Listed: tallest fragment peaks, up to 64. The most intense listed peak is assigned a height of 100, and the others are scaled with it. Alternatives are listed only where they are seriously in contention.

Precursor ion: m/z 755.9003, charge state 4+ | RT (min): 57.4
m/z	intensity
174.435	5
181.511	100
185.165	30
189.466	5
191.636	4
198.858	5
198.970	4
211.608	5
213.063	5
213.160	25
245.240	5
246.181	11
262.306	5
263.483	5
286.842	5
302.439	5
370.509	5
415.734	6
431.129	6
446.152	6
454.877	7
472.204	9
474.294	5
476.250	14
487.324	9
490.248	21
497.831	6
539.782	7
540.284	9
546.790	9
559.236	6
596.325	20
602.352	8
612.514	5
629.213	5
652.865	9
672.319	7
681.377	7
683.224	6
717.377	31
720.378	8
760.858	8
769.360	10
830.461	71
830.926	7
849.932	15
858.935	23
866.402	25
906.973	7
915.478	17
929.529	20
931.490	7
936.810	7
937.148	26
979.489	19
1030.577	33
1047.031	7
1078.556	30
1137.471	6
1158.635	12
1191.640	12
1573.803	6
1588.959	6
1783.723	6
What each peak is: {"a2": 185.165, "b2": 213.160, "y2": 246.181, "y7^2": 415.734, "int(DDIQ)": 472.204, "y4": 487.324, "b10^2": 539.782, "b10^2 iso1": 540.284, "b11^2": 596.325, "y5": 602.352, "b12^2": 652.865, "b13^2": 681.377, "y6": 717.377, "y7": 830.461, "y16-H2O^2": 849.932, "y16^2": 858.935, "y17-NH3^2": 906.973, "y17^2": 915.478, "y8": 929.529, "b9": 931.490, "y26^3": 936.810, "y9": 1030.577, "b10": 1078.556, "y10": 1158.635, "b11": 1191.640}
Putative peptide: VLPYKDSGAFILGGTDDIQTVLDDQIVK (prob. 99%)
Molecular formula: C136H218N32O45
Theoretical neutral mass: 3019.5754 Da
Precursor mass error: -1.1 ppm
Share of listed intensity explained: 52%
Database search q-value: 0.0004
Source protein: AAA+ ATPase domain-containing protein (CHLRE_02g107050v5, A0A2K3E2P7)
Residues: 1014-1041
Neutral mass: 3019.572 Da
Order not fixed by the main ion series: V1-L2, P3-A9, G14-I18, Q25-I26, V27-K28

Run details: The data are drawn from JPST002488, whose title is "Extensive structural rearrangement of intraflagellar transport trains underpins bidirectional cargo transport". Origin (species): Chlamydomonas reinhardtii. Recorded for this sample: strain: CC-4422 (dhc1b-3, mt+); genotype: dhc1b-3 temperature-sensitive dynein-2 heavy chain mutant; material: cilia; treatment: 34 °C for 10 hours, in situ DSSO cross-linking; medium: Tris-acetate-phosphate (TAP); extract: DSSO cross-linked peptides, size exclusion chromatography fraction; fraction: SEC A4. Protein digestion was performed with trypsin. The data come from Orbitrap Eclipse.